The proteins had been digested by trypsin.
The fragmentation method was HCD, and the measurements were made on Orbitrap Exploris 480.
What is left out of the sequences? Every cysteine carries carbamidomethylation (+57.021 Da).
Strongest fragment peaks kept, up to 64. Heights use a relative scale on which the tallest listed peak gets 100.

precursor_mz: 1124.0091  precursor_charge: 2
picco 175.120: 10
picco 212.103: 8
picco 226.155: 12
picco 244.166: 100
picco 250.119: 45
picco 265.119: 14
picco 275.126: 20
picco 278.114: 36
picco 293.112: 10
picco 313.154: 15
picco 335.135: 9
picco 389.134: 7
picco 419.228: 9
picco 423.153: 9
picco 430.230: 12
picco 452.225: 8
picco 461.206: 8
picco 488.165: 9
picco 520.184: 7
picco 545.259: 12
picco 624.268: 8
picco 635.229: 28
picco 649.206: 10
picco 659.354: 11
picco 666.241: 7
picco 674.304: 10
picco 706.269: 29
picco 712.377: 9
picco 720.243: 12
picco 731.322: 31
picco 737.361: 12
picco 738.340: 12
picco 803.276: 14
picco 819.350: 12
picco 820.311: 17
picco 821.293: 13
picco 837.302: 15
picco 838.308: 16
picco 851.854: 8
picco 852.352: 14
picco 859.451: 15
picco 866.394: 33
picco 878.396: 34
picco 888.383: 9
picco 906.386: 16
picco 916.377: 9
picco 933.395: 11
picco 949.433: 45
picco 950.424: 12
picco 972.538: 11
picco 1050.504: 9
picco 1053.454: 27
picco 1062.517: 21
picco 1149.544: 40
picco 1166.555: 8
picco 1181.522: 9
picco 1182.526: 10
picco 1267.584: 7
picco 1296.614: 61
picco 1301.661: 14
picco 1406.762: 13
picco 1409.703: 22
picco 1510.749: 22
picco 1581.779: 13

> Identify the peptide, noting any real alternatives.
NYGSDEATIFSLAFGEDADPK, secure

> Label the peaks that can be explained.
244.17 (y2), 1296.61 (y12), 250.12 (a2), 949.43 (y9), 1149.54 (y11), 278.11 (b2), 878.40 (y8), 731.32 (y7), 1510.75 (y14), 1409.70 (y13), 1062.52 (y10), 820.31 (b8-18), 821.29 (b8-17), 1581.78 (y15), 430.23 (y4), 545.26 (y5), 720.24 (b7-17), 226.16 (y2-18), 933.40 (b9-18), 649.21 (b6-17), 674.30 (y6), 419.23 (FSLA internal), 423.15 (YGSD internal), 335.14 (b3), 666.24 (b6), 389.13 (GSDE internal)